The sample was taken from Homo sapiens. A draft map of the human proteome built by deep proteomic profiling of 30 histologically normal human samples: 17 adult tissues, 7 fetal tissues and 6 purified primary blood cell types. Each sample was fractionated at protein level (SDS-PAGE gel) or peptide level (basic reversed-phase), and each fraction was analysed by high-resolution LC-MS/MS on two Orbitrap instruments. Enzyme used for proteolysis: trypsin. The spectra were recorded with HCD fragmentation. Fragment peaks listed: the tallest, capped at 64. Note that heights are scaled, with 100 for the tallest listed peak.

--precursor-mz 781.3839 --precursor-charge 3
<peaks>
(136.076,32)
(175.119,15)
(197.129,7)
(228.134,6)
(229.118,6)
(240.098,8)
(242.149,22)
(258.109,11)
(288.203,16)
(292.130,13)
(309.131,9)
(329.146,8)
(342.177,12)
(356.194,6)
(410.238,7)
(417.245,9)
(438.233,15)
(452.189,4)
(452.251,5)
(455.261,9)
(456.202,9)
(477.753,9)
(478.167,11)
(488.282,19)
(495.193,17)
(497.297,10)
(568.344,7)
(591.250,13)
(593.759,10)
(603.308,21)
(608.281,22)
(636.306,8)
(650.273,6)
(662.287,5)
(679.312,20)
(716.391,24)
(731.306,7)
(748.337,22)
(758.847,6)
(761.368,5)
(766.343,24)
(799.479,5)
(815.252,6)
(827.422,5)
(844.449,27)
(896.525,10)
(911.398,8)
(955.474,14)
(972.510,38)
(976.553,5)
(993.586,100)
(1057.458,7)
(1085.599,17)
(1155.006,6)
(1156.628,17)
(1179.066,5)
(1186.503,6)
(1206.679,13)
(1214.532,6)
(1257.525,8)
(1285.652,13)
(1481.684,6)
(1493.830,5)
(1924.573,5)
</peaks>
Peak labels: 175.12: y1 | 288.20: y2 | 417.25: y3 | 488.28: y4 | 603.31: y5 | 716.39: y6 | 844.45: y7 | 972.51: y8 | 1085.60: y9 | 1156.63: y10 | 1285.65: y11 | 309.13: b2 | 495.19: b4 | 608.28: b5 | 679.31: b6 | 766.34: b7 | 1057.46: b9 | 1186.50: b10 | 593.76: b10^2 | 1257.53: b11 | 827.42: y7-NH3 | 955.47: y8-NH3 | 477.75: y8-H2O^2 | 478.17: b4-NH3 | 591.25: b5-NH3 | 662.29: b6-NH3 | 748.34: b7-H2O | 911.40: b8-H2O | 456.20: b8-H2O^2 | 1481.68: b13-NH3 | 229.12: int DI | 240.10: int QE-H2O | 242.15: int IQ | 258.11: int QE | 292.13: int YQ | 329.15: int QEA | 136.08: imm Y
Match: [Carbamyl]-HQADIASYQEAIQQLDAELR
Chance of being right: 99%
Lower-ranked matches: nothing close
Modifications: carbamylation on the N-terminus
Theoretical neutral mass: 2341.1299 Da
Mass error: +0.0 ppm
Share of listed intensity explained: 65%
Cleavages seen: 16 of 19
Protein match: Neurofilament heavy polypeptide (NEFH, P12036)
Protein positions: 353-372
Protein's organism: Homo sapiens
Order not fixed by the main ion series: H1-Q2, A3-D4, Y8-Q9